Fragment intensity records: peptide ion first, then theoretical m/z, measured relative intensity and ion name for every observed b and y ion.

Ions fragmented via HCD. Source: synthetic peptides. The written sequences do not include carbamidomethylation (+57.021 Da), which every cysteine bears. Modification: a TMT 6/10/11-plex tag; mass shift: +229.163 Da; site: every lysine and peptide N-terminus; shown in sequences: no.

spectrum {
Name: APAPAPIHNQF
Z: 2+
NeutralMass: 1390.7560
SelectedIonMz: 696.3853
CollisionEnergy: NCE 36
# m/z | height | annotation
166.086 | 10 | y1
301.207 | 310 | b1
398.260 | 50 | b2
408.188 | 20 | y3
462.240 | 50 | y8(2+)
469.297 | 410 | b3
492.795 | 120 | b8(2+)
545.247 | 150 | y4
549.817 | 130 | b9(2+)
566.350 | 40 | b4
613.846 | 30 | b10(2+)
637.387 | 1000 | b5
734.440 | 90 | b6
755.383 | 80 | y6
826.421 | 10 | y7
847.524 | 640 | b7
923.473 | 40 | y8
984.583 | 30 | b8
1091.563 | 40 | y10
}

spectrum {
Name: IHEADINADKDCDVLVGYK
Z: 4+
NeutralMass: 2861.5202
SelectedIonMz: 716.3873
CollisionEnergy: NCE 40
# m/z | height | annotation
240.660 | 100 | b2(2+)
270.173 | 10 | y2(2+)
305.182 | 280 | b3(2+)
340.700 | 180 | b4(2+)
343.254 | 200 | b1
376.276 | 340 | y1
398.214 | 1000 | b5(2+)
454.756 | 70 | b6(2+)
480.313 | 250 | b2
511.777 | 120 | b7(2+)
539.339 | 220 | y2
547.296 | 40 | b8(2+)
596.361 | 830 | y3
604.809 | 10 | b9(2+)
609.356 | 130 | b3
680.393 | 60 | b4
695.429 | 330 | y4
783.438 | 20 | b10(2+)
795.420 | 390 | b5
808.513 | 80 | y5
827.966 | 10 | y10(2+)
840.951 | 60 | b11(2+)
885.479 | 10 | y11(2+)
907.581 | 10 | y6
908.504 | 40 | b6
920.967 | 20 | b12(2+)
978.480 | 310 | b13(2+)
1022.547 | 20 | b7
1028.015 | 30 | b14(2+)
1093.584 | 10 | b8
1208.611 | 30 | b9
}

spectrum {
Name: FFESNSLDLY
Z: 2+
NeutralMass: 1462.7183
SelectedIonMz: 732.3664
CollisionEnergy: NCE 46
# m/z | height | annotation
182.081 | 170 | y1
295.165 | 50 | y2
377.239 | 850 | b1
524.307 | 770 | b2
653.350 | 1000 | b3
740.382 | 550 | b4
854.425 | 490 | b5
941.457 | 150 | b6
1169.568 | 70 | b8
}

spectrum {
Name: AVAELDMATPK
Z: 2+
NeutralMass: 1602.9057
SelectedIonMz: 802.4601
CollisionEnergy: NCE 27
# m/z | height | annotation
301.207 | 260 | b1
376.276 | 90 | y1
400.276 | 280 | b2
471.313 | 140 | b3
473.328 | 1000 | y2
574.376 | 250 | y3
600.355 | 280 | b4
645.413 | 140 | y4
713.440 | 170 | b5
776.454 | 360 | y5
828.466 | 500 | b6
891.481 | 160 | y6
959.507 | 130 | b7
1004.565 | 100 | y7
1030.544 | 170 | b8
1131.592 | 270 | b9
1133.607 | 60 | y8
1204.645 | 100 | y9
1303.713 | 50 | y10
}

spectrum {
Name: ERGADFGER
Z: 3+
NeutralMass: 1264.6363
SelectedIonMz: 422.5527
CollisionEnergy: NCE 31
# m/z | height | annotation
175.119 | 476 | y1
254.629 | 36 | y4(2+)
258.161 | 95 | b2(2+)
286.671 | 24 | b3(2+)
304.162 | 36 | y2
322.190 | 24 | b4(2+)
359.213 | 48 | b1
361.183 | 238 | y3
379.703 | 1000 | b5(2+)
453.238 | 48 | b6(2+)
454.223 | 60 | y8(2+)
481.748 | 250 | b7(2+)
508.251 | 631 | y4
546.270 | 440 | b8(2+)
623.278 | 143 | y5
694.315 | 36 | y6
751.337 | 95 | y7
962.489 | 12 | b7
}

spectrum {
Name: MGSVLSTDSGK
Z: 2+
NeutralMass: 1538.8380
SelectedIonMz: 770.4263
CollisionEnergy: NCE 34
# m/z | height | annotation
361.211 | 450 | b1
376.276 | 170 | y1
418.232 | 200 | b2
433.297 | 170 | y2
505.264 | 410 | b3
520.329 | 1000 | y3
604.333 | 450 | b4
635.356 | 160 | y4
717.417 | 350 | b5
736.404 | 190 | y5
804.449 | 140 | b6
823.436 | 390 | y6
905.496 | 40 | b7
936.520 | 240 | y7
1020.523 | 360 | b8
1035.588 | 70 | y8
1107.555 | 40 | b9
1122.620 | 50 | y9
1164.577 | 30 | b10
1179.642 | 200 | y10
}